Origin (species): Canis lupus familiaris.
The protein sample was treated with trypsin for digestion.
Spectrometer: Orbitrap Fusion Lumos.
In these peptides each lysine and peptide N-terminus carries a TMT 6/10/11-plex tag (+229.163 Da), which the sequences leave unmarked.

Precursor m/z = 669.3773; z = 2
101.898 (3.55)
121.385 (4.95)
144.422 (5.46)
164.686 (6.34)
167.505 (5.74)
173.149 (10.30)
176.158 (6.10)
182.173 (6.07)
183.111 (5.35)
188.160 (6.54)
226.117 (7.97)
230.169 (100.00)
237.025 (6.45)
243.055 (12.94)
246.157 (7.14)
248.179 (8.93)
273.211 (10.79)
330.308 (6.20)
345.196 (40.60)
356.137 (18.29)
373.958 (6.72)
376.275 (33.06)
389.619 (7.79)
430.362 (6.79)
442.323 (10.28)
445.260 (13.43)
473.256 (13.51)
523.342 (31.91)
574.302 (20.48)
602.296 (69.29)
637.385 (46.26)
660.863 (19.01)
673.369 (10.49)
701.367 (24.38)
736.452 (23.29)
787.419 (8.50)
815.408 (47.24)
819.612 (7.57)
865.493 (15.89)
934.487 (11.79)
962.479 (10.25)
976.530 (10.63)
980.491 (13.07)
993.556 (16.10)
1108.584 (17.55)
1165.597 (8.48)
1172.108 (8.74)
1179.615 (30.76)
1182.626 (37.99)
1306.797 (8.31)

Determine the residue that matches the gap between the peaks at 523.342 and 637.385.
The difference is 114.043, which corresponds to asparagine (N), residue mass 114.043.

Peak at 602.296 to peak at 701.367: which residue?
Taking the difference yields 99.071, in agreement with valine (V), residue mass 99.068.

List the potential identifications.
DQEVNFK (secure, 99%)

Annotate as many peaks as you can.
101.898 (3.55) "unknown"
121.385 (4.95) "unknown"
144.422 (5.46) "unknown"
164.686 (6.34) "unknown"
167.505 (5.74) "unknown"
173.149 (10.30) "unknown"
176.158 (6.10) "unknown"
182.173 (6.07) "unknown"
183.111 (5.35) "unknown"
188.160 (6.54) "unknown"
226.117 (7.97) "unknown"
230.169 (100.00) "whole tag"
237.025 (6.45) "unknown"
243.055 (12.94) "unknown"
246.157 (7.14) "unknown"
248.179 (8.93) "unknown"
273.211 (10.79) "unknown"
330.308 (6.20) "unknown"
345.196 (40.60) "b1"
356.137 (18.29) "unknown"
373.958 (6.72) "unknown"
376.275 (33.06) "y1"
389.619 (7.79) "unknown"
430.362 (6.79) "unknown"
442.323 (10.28) "unknown"
445.260 (13.43) "a2"
473.256 (13.51) "b2"
523.342 (31.91) "y2"
574.302 (20.48) "a3"
602.296 (69.29) "b3"
637.385 (46.26) "y3"
660.863 (19.01) "parent-NH3++"
673.369 (10.49) "a4"
701.367 (24.38) "b4"
736.452 (23.29) "y4"
787.419 (8.50) "unknown"
815.408 (47.24) "b5"
819.612 (7.57) "unknown"
865.493 (15.89) "y5"
934.487 (11.79) "unknown"
962.479 (10.25) "b6"
976.530 (10.63) "y6-NH3"
980.491 (13.07) "unknown"
993.556 (16.10) "y6"
1108.584 (17.55) "unknown"
1165.597 (8.48) "unknown"
1172.108 (8.74) "unknown"
1179.615 (30.76) "unknown"
1182.626 (37.99) "unknown"
1306.797 (8.31) "unknown"

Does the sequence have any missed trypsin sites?
Zero missed sites.

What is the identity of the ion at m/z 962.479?
Ion: b6. m/z: 962.479. Corresponds to the first 6 residues (DQEVNF), charge 1+.

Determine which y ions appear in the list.
y1, y2, y3, y4, y5 and y6.